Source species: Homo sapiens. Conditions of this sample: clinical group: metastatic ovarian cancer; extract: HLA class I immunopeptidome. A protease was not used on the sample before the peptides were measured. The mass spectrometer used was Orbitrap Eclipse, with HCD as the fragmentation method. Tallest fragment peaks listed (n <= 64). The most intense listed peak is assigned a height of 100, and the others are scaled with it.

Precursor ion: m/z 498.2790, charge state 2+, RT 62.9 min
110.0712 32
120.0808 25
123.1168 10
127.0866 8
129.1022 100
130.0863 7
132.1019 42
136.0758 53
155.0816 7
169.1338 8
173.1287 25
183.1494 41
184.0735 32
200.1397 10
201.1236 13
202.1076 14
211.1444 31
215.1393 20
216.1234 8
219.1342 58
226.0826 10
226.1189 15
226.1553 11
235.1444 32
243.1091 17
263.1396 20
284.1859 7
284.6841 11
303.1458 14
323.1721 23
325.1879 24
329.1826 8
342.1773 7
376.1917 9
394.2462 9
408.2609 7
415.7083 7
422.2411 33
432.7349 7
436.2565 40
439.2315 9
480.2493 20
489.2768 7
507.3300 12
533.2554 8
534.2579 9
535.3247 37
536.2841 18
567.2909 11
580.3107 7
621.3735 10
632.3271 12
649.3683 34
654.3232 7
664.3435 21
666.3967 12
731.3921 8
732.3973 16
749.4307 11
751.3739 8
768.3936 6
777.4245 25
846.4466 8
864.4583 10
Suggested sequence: LPPQVNQSL
Conf.: 98%
PTMs: none | Monoisotopic mass: 994.5447 Da | Precursor mass error: -1.3 ppm | Explained intensity: 47% | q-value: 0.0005 | From protein: Golgi reassembly-stacking protein 2 (GORASP2, Q9H8Y8) | Residues: 282-290 | Species: Homo sapiens | Observed mass: 994.543 Da | Order not shown by the fragments: L1-P2, P3-Q4
Annotated peaks: y(2) (219.1342), y(1) (132.1019), a(2) (183.1494), b(4) (436.2565), b(5) (535.3247), b(6) (649.3683), internal PPQV (422.2411), b(2) (211.1444), b(7) (777.4245), internal PQV (325.1879), internal PPQ (323.1721), internal PPQVNQ (664.3435), internal PPQVN (536.2841), y(2)-H2O (201.1236), a(5) (507.3300), internal PQVNQ (567.2909), a(7) (749.4307), a(6) (621.3735), b(8) (864.4583), internal PQVN (439.2315), y(3)-H2O (329.1826), b(8)-H2O (846.4466), internal PQVNQS (654.3232), precursor-H2O++ (489.2768), a(4) (408.2609), internal QVN (342.1773), y(7)-NH3 (768.3936)